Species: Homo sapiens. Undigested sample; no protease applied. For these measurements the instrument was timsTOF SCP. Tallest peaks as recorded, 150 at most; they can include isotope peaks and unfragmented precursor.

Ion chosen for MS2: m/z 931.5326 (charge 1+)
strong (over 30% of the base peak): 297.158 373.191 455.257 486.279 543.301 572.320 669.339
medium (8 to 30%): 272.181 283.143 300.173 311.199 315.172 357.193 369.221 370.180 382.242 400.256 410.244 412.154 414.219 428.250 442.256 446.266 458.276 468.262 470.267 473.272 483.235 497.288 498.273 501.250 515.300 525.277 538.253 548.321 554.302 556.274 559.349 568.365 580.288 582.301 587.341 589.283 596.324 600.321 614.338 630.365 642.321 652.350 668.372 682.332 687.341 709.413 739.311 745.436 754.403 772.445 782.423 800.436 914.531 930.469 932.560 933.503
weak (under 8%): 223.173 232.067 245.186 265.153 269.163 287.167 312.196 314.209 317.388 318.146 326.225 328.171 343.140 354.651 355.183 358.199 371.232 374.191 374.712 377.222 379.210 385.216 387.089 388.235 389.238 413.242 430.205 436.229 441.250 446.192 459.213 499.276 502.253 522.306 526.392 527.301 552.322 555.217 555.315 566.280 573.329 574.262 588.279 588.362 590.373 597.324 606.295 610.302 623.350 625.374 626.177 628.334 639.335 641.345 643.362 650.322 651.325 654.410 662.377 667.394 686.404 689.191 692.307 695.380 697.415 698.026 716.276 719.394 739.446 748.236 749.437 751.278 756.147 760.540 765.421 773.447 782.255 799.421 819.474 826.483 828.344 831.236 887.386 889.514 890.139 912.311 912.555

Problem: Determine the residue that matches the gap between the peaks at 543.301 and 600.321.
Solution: The spacing comes out at 57.020. That corresponds to glycine (G), residue mass 57.021.

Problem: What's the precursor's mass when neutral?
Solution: Taking the proton mass 1.00728 off the m/z and then multiplying by 1 gives 930.525 Da.

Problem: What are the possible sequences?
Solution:
* SVWIGGSIL - 99%

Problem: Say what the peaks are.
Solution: y2 (245.19); y5 (446.27); y6 (559.35); y7 (745.44); b3 (373.19); b4 (486.28); b5 (543.30); b6 (600.32); b7 (687.34); b8 (800.44); y3-H2O (314.21); y4-H2O (371.23); y5-H2O (428.25); y8-H2O (826.48); b4-H2O (468.26); b5-H2O (525.28); b6-H2O (582.30); b7-H2O (669.34); b8-H2O (782.42); a4 (458.28); a5 (515.30); a6 (572.32); a8 (772.45); precursor-NH3 (914.53); int. IGGS (315.17); int. WIG (357.19); int. WIGG (414.22); int. WIG+i (358.20); b3+i (374.19); a6+i (573.33); a8+i (773.45)

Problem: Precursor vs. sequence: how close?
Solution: Theoretical m/z 931.5247; mass error +8.4 ppm.

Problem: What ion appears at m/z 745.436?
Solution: m/z 745.436 represents y7, namely the last 7 residues (WIGGSIL), charge 1+.

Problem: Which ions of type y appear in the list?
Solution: y2, y5, y6 and y7.